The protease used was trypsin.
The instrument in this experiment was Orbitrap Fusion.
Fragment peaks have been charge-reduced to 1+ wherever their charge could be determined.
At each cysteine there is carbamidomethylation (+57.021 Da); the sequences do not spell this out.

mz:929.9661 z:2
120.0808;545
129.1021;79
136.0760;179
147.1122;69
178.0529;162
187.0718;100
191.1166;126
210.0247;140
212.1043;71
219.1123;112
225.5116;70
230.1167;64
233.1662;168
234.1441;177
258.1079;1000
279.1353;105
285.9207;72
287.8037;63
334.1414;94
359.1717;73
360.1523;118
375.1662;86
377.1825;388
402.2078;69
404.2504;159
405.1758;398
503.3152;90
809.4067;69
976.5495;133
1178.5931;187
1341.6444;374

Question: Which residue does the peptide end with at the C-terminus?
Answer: Lysine, written K.

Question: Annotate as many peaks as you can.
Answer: 147.1122 is y1 | 234.1441 is y2 | 404.2504 is y4 | 503.3152 is y5 | 976.5495 is y9 | 1178.5931 is y11 | 1341.6444 is y12 | 187.0718 is b2 | 258.1079 is b3 | 405.1758 is b4 | 129.1021 is y1-18 | 230.1167 is a3 | 377.1825 is a4 | 191.1166 is AF-28 internal | 219.1123 is AF internal | 334.1414 is DAF internal | 375.1662 is PYN internal | 120.0808 is Imm-F | 136.0760 is Imm-Y

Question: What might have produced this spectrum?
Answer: ADAFIYDSPYNVVAVSK, confident, 99%

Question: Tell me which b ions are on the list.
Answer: b2, b3 and b4.

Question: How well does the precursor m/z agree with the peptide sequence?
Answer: With a calculated m/z of 929.9647, the error comes to +1.5 ppm.